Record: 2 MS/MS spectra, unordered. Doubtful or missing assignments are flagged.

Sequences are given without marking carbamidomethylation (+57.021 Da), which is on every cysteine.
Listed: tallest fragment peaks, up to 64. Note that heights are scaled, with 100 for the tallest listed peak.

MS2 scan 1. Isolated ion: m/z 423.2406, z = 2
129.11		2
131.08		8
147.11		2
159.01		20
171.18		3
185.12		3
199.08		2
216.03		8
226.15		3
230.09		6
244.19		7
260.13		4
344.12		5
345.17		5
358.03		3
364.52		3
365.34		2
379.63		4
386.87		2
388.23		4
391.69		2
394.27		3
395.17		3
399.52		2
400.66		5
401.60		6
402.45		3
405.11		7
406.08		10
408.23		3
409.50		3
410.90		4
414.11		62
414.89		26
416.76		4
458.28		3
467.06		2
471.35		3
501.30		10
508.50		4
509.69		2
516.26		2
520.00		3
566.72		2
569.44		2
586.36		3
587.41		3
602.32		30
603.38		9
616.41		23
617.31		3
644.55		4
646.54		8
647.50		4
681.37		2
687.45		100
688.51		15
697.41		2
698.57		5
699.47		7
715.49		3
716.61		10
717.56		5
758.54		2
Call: SAADLQLK - 0.50; or SAADIQLK - 0.50
The I/L forms fit the peaks equally well.
Assignments for the first candidate:
129.11		2 y1-H2O
131.08		8 a2
147.11		2 y1
159.01		20 b2
171.18		3 unassigned
185.12		3 unassigned
199.08		2 unassigned
216.03		8 unassigned
226.15		3 unassigned
230.09		6 b3
244.19		7 unassigned
260.13		4 y2
344.12		5 unassigned
345.17		5 b4
358.03		3 unassigned
364.52		3 unassigned
365.34		2 unassigned
379.63		4 unassigned
386.87		2 unassigned
388.23		4 y3
391.69		2 unassigned
394.27		3 unassigned
395.17		3 unassigned
399.52		2 unassigned
400.66		5 unassigned
401.60		6 unassigned
402.45		3 unassigned
405.11		7 unassigned
406.08		10 unassigned
408.23		3 unassigned
409.50		3 unassigned
410.90		4 unassigned
414.11		62 parent-H2O 2+
414.89		26 unassigned
416.76		4 unassigned
458.28		3 b5
467.06		2 unassigned
471.35		3 unassigned
501.30		10 y4
508.50		4 unassigned
509.69		2 unassigned
516.26		2 unassigned
520.00		3 unassigned
566.72		2 unassigned
569.44		2 unassigned
586.36		3 b6
587.41		3 unassigned
602.32		30 unassigned
603.38		9 unassigned
616.41		23 y5
617.31		3 y5 13C
644.55		4 unassigned
646.54		8 unassigned
647.50		4 unassigned
681.37		2 b7-H2O
687.45		100 y6
688.51		15 y6 13C
697.41		2 unassigned
698.57		5 unassigned
699.47		7 b7
715.49		3 unassigned
716.61		10 unassigned
717.56		5 unassigned
758.54		2 y7

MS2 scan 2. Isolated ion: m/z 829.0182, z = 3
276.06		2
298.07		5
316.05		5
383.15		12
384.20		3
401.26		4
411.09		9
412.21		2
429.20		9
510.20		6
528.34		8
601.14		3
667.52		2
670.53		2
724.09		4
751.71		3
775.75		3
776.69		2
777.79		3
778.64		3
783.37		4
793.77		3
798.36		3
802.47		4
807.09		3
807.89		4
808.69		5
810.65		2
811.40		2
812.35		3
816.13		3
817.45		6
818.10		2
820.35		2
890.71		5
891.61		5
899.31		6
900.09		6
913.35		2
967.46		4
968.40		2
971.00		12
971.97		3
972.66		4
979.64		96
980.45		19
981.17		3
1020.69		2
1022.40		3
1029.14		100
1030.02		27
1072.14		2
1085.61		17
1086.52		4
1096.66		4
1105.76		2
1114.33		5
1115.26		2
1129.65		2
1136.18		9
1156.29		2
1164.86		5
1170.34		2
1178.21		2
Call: (+26.02)-MGTIVCQDCNEAIHYFEDEK - 0.80; or other - 0.20
Assignments:
276.06		2 y2
298.07		5 b3-H2O
316.05		5 b3
383.15		12 unassigned
384.20		3 unassigned
401.26		4 unassigned
411.09		9 b4-H2O
412.21		2 b4-H2O 13C
429.20		9 b4
510.20		6 unassigned
528.34		8 b5
601.14		3 unassigned
667.52		2 unassigned
670.53		2 unassigned
724.09		4 unassigned
751.71		3 unassigned
775.75		3 unassigned
776.69		2 unassigned
777.79		3 y12 2+
778.64		3 unassigned
783.37		4 unassigned
793.77		3 unassigned
798.36		3 b7-H2O
802.47		4 unassigned
807.09		3 unassigned
807.89		4 unassigned
808.69		5 unassigned
810.65		2 unassigned
811.40		2 unassigned
812.35		3 y6-H2O
816.13		3 unassigned
817.45		6 unassigned
818.10		2 unassigned
820.35		2 unassigned
890.71		5 unassigned
891.61		5 unassigned
899.31		6 unassigned
900.09		6 unassigned
913.35		2 b8-H2O
967.46		4 y7
968.40		2 y7 13C
971.00		12 unassigned
971.97		3 unassigned
972.66		4 unassigned
979.64		96 y15 2+
980.45		19 unassigned
981.17		3 unassigned
1020.69		2 unassigned
1022.40		3 unassigned
1029.14		100 y16 2+
1030.02		27 unassigned
1072.14		2 unassigned
1085.61		17 y17 2+
1086.52		4 unassigned
1096.66		4 unassigned
1105.76		2 unassigned
1114.33		5 unassigned
1115.26		2 unassigned
1129.65		2 unassigned
1136.18		9 y18 2+
1156.29		2 unassigned
1164.86		5 unassigned
1170.34		2 unassigned
1178.21		2 unassigned

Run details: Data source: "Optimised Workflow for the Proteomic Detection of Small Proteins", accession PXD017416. The material is from Bacillus subtilis subsp. subtilis str. 168. Experimental condition: strain: 168 trp+; material: cells (intracellular proteins); extract: Lys-C digest; method: LTQ Orbitrap Elite, CID. Fragmentation was carried out by CID. Fragments were measured at unit resolution, so match them within 0.5 m/z.